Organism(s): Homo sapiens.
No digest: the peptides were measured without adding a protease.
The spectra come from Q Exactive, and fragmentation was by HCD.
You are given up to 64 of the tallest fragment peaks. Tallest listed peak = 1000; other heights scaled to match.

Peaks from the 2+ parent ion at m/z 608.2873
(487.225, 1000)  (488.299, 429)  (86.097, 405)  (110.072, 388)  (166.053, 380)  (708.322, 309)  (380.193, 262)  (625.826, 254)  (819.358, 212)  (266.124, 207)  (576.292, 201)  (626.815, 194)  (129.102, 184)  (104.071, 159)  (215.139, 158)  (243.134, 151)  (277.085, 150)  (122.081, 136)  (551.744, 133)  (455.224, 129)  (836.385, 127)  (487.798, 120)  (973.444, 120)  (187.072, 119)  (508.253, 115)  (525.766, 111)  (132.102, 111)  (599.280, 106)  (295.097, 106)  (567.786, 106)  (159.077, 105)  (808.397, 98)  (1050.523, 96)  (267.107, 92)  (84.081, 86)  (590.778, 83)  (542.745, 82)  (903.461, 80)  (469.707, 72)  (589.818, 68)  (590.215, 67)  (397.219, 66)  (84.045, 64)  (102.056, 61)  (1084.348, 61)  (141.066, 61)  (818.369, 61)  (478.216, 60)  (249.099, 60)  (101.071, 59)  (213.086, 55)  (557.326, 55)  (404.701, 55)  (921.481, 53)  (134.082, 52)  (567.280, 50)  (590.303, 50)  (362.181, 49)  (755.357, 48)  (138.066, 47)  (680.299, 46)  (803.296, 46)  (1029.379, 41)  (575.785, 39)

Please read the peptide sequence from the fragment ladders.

Precursor neutral mass is 1214.560 Da (m/z 608.2873, charge state 2+).

y series from the C-terminal end, starting value H2O + H+ (19.018):
y1 166.053: +147.035 = M(+15.99)
y2 295.097: +129.044 = E
y? 708.322: +413.225 = unidentified residues
y? 836.385: +128.063 = Q
y? 973.444: +137.059 = H
From the last y ion up to MH+: 242.12 = a gap consistent with E + L/I, or K + N

The b ions, taken from the N-terminus, build up from a proton (1.007):
b2 243.134: +242.127 = a gap consistent with E + L/I, or K + N
b3 380.193: +137.059 = H
b4 508.253: +128.060 = Q
b6 680.299: +172.046 = a gap consistent with D + G
b7 808.397: +128.098 = K
b8 921.481: +113.084 = L/I
b9 1050.523: +129.042 = E
From the end of the b ladder to the whole peptide (MH+, less water): 147.03 = M(+15.99)

The steps fix <gap 242.127>HQ<gap 172.046>KLEM[Oxidation], where a mass stands for residues that they leave open. Mass does not tell L from I, so L stands for either.

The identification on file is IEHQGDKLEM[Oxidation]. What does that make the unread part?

- IE: calculated 242.127, observed 242.127
- GD: calculated 172.048, observed 172.046
Whole peptide: calculated 1214.560 Da, measured 1214.560.

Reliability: 99%
Matched peaks: 84.05: imm. E-H2O, 84.08: imm. K-NH3, 86.10: imm. L/I, 101.07: imm. Q, 102.06: imm. E, 110.07: imm. H, 166.05: y1, 215.14: a2, 243.13: b2, 249.10: internal EH-H2O, 266.12: internal HQ, 267.11: internal EH, 277.09: y2-H2O, 295.10: y2, 362.18: b3-H2O, 380.19: b3, 404.70: b7++, 455.22: y8-CH4SO++, 478.22: y8-H2O++, 487.23: y8++, 508.25: b4, 525.77: b9++, 542.75: y9-H2O++, 551.74: y9++, 576.29: precursor-CH4SO++, 599.28: precursor-H2O++, 680.30: b6, 708.32: y6, 808.40: b7, 818.37: y7-H2O, 819.36: y7-NH3, 836.39: y7, 903.46: b8-H2O, 921.48: b8, 973.44: y8, 1050.52: b9